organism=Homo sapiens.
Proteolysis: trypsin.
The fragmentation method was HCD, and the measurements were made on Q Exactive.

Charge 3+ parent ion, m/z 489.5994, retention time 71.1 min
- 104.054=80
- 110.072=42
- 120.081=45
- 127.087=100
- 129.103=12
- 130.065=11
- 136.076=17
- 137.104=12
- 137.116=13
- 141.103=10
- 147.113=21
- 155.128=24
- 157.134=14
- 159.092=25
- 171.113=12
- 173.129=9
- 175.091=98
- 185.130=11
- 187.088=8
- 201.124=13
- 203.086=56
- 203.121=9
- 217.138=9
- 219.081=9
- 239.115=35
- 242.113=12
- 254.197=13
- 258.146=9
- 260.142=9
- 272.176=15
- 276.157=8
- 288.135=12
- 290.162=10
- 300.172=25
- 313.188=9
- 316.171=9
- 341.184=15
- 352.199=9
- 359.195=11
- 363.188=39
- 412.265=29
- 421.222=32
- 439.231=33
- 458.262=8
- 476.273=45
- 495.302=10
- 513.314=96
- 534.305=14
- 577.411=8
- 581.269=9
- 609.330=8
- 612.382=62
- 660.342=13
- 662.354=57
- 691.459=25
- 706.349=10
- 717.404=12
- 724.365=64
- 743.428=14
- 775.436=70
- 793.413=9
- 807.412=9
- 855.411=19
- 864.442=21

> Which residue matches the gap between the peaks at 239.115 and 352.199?
That is a gap of 113.084, so it matches leucine or isoleucine (L/I) (residue mass 113.084).

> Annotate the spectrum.
155.13 -> y1; 254.20 -> y2; 412.27 -> y4; 513.31 -> y5; 612.38 -> y6; 743.43 -> y7; 239.12 -> b2; 352.20 -> b3; 439.23 -> b4; 724.37 -> b7; 855.41 -> b8; 137.12 -> y1-H2O; 495.30 -> y5-H2O; 421.22 -> b4-H2O; 534.31 -> b5-H2O; 706.35 -> b7-H2O; 258.15 -> internal-SIG; 359.20 -> internal-VTGT; 104.05 -> imm(M); 110.07 -> imm(H)

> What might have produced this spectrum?
HTLSIGDMVTGTVK[+8.0142] (99%)

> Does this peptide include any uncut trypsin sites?
None were missed.

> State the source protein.
Protein RRP5 homolog (PDCD11, Q14690), residues 1031 to 1044.

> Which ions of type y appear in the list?
y1, y2, y4, y5, y6 and y7.

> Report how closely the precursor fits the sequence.
From the calculated m/z, 489.5969, an error of +5.0 ppm follows.